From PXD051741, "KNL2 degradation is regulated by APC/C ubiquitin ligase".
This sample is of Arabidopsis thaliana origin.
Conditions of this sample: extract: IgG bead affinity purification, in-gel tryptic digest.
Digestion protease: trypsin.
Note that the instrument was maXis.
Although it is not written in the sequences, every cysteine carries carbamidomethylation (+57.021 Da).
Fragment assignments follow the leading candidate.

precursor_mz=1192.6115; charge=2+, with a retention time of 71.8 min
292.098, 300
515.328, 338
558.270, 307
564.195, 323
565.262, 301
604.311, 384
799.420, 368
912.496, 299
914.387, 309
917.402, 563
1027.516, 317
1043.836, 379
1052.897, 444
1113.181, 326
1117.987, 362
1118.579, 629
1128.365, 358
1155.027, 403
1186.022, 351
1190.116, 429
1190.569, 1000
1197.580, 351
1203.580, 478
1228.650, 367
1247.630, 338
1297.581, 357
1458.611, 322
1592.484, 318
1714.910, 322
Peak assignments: y11+ 1228.650, b6+ 558.270, b8+ +IQ 799.420, b9+ +L 912.496, b10+ +D 1027.516
ID: AAGATWIQLDEPVLVMDLEGQK (possible, 60%)